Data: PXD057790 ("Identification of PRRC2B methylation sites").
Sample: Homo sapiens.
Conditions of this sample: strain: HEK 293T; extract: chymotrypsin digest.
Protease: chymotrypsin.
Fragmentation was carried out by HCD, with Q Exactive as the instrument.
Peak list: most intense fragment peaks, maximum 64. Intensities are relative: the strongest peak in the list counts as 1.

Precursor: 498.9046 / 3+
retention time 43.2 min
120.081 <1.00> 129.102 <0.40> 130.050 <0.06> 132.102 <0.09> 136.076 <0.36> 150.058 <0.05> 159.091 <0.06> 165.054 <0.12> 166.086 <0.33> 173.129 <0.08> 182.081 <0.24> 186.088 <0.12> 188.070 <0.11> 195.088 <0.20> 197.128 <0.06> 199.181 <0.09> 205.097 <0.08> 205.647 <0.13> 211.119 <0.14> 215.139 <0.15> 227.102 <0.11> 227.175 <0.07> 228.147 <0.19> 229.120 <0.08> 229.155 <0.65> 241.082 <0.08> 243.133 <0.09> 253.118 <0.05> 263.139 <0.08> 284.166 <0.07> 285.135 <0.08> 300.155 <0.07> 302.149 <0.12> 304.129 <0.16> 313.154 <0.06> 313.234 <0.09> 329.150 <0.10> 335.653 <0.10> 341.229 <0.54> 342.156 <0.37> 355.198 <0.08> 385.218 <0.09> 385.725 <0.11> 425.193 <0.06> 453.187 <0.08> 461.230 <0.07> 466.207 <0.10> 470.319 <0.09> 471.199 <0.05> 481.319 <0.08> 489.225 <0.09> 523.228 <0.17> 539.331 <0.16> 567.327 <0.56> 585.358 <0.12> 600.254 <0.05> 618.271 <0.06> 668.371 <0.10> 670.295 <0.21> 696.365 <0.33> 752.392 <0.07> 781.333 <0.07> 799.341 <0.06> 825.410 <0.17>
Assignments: 182.081 [y1+ +Y] | 329.150 [y2+ +F] | 466.207 [y3+ +H] | 523.228 [y4+ +G] | 670.295 [y5+ +F] | 335.653 [y5++] | 799.341 [y6+ +E] | 228.147 [b2+ +AR] | 341.229 [b3+ +L] | 567.327 [b5+ +PE] | 284.166 [b5++] | 696.365 [b6+ +E] | 825.410 [b7+ +E] | 781.333 [y6-H2O+] | 211.119 [b2-NH3+] | 313.234 [a3+] | 539.331 [a5+] | 668.371 [a6+] | 195.088 [int. GH] | 205.097 [int. FG] | 227.102 [int. PE] | 285.135 [int. HF] | 342.156 [int. FGH] | 471.199 [int. EFGH] | 489.225 [int. FGHF] | 120.081 [F immonium] | 136.076 [Y immonium]
Candidate sequences:
  ARLPEEEFGHFY (confidence 0.99)
Modifications: none | Elemental formula: C70H95N17O20 | Matched intensity: 57% | Bond coverage: 9 of 11 | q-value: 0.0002 | Protein's organism: Homo sapiens | Neutral mass: 1493.692 Da | Residues the ladder does not order: A1-R2, P4-E5